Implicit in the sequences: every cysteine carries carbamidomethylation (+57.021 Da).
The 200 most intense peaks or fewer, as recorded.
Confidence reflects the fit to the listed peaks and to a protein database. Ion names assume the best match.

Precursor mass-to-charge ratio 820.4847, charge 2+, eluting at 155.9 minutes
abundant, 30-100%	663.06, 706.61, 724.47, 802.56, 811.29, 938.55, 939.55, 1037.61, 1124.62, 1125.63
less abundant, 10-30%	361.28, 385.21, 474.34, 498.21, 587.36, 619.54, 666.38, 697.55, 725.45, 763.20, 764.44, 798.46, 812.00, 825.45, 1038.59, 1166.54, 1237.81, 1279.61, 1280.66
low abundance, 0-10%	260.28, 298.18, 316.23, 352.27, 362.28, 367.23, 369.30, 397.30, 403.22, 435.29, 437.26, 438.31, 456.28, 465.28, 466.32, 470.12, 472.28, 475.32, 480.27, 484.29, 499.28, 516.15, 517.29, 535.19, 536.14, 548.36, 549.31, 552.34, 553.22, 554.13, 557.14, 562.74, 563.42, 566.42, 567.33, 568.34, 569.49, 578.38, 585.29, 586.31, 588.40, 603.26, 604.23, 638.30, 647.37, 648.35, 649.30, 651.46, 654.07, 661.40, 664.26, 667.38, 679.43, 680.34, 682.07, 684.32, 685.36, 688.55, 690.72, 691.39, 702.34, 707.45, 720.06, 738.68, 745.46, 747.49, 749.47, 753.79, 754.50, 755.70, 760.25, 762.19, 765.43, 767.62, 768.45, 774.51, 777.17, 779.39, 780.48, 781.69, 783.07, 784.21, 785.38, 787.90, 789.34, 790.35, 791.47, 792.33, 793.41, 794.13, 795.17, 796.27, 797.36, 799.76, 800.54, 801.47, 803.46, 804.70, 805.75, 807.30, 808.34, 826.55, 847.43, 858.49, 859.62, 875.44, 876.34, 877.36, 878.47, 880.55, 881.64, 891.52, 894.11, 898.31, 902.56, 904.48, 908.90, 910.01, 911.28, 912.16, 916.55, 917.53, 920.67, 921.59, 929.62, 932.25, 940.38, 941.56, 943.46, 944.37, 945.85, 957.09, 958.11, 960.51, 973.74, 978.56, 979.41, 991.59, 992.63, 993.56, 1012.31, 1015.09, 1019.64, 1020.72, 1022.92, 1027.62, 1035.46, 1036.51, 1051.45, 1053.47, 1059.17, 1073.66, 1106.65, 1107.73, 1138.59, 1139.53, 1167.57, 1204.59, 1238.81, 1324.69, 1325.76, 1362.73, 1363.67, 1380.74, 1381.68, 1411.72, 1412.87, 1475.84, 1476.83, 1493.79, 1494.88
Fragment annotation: 298.18 = b3-H2O | 361.28 = y3 | 362.28 = y3 isotope | 385.21 = b4-H2O | 403.22 = b4 | 456.28 = y4-H2O | 474.34 = y4 | 475.32 = y4 isotope | 498.21 = b5-H2O | 499.28 = b5-H2O isotope | 516.15 = b5 | 585.29 = b6-H2O | 586.31 = b6-H2O isotope | 587.36 = y5 | 588.40 = y5 isotope | 603.26 = b6 | 604.23 = b6 isotope | 619.54 = y11++ | 663.06 = y12++ | 684.32 = b7-H2O | 685.36 = b7-H2O isotope | 697.55 = y13-H2O++ | 702.34 = b7 | 706.61 = y13++ | 724.47 = y6 | 725.45 = y6 isotope | 763.20 = y14++ | 797.36 = b8-H2O | 811.29 = prec-H2O++ | 825.45 = y7 | 826.55 = y7 isotope | 916.55 = b9 | 938.55 = y8 | 939.55 = y8 isotope | 1019.64 = y9-H2O | 1020.72 = y9-H2O isotope | 1035.46 = b10-H2O | 1036.51 = b10-H2O isotope | 1037.61 = y9 | 1038.59 = y9 isotope | 1053.47 = b10 | 1106.65 = y10-H2O | 1124.62 = y10 | 1125.63 = y10 isotope | 1166.54 = b11 | 1167.57 = b11 isotope | 1237.81 = y11 | 1238.81 = y11 isotope | 1279.61 = b12 | 1280.66 = b12 isotope | 1362.73 = b13-H2O | 1380.74 = b13 | 1381.68 = b13 isotope | 1475.84 = b14-H2O | 1476.83 = b14-H2O isotope | 1493.79 = b14 | 1494.88 = b14 isotope
Proposed peptide: DISSLSVLTHLLTLK
Probability correct: 0.99
Close rivals: none
Elemental formula: C74H130N18O23 | Monoisotopic mass: 1638.9556 Da | Precursor mass error: -0.5 ppm | Residues the ladder does not order: none

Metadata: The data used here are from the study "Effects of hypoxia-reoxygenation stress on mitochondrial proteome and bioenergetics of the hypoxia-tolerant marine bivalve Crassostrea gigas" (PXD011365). Sample: Magallana gigas. Sample conditions: material: gill mitochondria; extract: phosphoprotein-enriched mitochondrial proteins. Protease for the digest: trypsin. MS2 fragmentation method: CID. Fragment m/z values are accurate only to about 0.5.